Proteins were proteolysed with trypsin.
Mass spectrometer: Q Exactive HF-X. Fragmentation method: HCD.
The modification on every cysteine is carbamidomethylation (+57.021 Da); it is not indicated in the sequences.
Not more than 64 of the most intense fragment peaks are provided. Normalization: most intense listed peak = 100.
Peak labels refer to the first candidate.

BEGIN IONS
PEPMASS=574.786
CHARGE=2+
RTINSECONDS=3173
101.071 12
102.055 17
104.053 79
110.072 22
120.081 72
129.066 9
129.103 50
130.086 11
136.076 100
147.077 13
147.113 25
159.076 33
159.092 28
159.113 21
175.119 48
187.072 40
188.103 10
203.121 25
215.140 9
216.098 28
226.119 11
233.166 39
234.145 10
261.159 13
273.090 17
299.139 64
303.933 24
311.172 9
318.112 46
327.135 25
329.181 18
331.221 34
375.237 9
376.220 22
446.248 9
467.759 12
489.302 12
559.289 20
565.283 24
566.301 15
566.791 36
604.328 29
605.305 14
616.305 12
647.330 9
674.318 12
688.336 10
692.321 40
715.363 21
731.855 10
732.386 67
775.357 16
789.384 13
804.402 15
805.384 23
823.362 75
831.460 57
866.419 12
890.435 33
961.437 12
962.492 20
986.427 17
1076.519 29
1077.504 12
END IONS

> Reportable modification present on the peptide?
Negative.

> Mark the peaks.
147.113	y1 +K
376.220	y3 +TQ
489.302	y4 +I
604.328	y5 +D
732.386	y6 +Q
831.460	y7 +V
962.492	y8 +M
187.072	b2 +DA
318.112	b3 +M
129.103	y1-H2O
130.086	y1-NH3
715.363	y6-NH3
159.076	a2
101.071	immonium Q
104.053	immonium M

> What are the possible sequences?
DAMVQDITQK - 99%
Probably mixed in: YYMSDDISR (2+), giving y1 175.119, b2 327.135, y3 375.237, y6 692.321, y7 823.362, y8 986.427